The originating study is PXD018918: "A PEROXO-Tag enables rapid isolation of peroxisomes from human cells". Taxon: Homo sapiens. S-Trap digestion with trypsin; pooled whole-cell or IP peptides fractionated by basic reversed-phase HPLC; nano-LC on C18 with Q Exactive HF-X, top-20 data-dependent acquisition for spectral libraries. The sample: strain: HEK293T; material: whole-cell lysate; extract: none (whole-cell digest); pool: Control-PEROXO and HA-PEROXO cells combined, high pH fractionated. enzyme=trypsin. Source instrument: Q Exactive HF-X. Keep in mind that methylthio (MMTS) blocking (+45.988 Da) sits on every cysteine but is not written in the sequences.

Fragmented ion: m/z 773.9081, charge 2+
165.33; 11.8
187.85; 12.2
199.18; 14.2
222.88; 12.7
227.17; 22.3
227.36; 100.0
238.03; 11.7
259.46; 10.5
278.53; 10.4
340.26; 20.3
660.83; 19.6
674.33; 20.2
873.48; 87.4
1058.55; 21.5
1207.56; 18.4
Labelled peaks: y8 873.48 | b2 227.17 | y11 1058.55 | b3 340.26 | b7 674.33 | y13(2+) 660.83 | y12 1207.56 | a2 199.18
Proposed sequence: LLLCGGAPLSATTQR
P(correct): 90%
Modified residues: only the fixed ones | Calculated mass: 1545.8007 Da | Backbone bonds with an ion: 4 of 14 | Protein's organism: Homo sapiens | Precursor neutral mass: 1545.802 Da | Order taken from the database: G5-A7, P8-R15